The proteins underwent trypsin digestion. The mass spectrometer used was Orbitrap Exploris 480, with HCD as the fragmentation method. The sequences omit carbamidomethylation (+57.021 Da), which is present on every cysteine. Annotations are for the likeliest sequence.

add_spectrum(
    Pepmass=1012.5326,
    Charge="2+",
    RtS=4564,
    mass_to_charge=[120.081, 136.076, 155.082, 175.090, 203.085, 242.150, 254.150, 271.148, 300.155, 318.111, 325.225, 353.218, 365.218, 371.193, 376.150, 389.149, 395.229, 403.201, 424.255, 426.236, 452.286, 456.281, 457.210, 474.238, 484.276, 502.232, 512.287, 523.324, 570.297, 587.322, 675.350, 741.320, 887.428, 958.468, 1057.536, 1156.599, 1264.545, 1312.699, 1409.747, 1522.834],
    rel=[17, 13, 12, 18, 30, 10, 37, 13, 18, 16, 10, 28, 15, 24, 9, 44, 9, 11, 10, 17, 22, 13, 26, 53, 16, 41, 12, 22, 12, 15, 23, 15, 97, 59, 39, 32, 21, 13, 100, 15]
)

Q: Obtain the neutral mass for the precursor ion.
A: In daltons, 2023.051, from (m/z − 1.00728) × 2.

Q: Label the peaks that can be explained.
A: {"y(3)": 365.218, "y(4)": 512.287, "y(5)": 675.350, "y(7)": 887.428, "y(8)": 958.468, "y(9)": 1057.536, "y(10)": 1156.599, "y(12)": 1312.699, "y(13)": 1409.747, "y(14)": 1522.834, "b(2)": 203.085, "b(4)": 389.149, "b(5)": 502.232, "y(10)-NH3++": 570.297, "a(2)": 175.090, "a(5)": 474.238, "internal-PG": 155.082, "internal-PGV": 254.150, "internal-EGI": 300.155, "internal-MEG": 318.111, "internal-PGVV": 353.218, "internal-PDY": 376.150, "internal-PGVVV": 452.286, "internal-PGVVVA": 523.324, "internal-PDYFFA": 741.320, "imm(F)": 120.081, "imm(Y)": 136.076}

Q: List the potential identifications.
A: {"AMEGILPGVVVAPDYFFAK": "firm, 99%"}

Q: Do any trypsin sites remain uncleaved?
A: Count: 0.

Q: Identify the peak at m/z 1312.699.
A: Identity of m/z 1312.699: y(12) - the last 12 residues (GVVVAPDYFFAK), charge 1+.

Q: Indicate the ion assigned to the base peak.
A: At m/z 1409.747: y(13), corresponding to the last 13 residues (PGVVVAPDYFFAK), charge 1+.

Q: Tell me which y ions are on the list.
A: y3, y4, y5, y7, y8, y9, y10, y12, y13 and y14.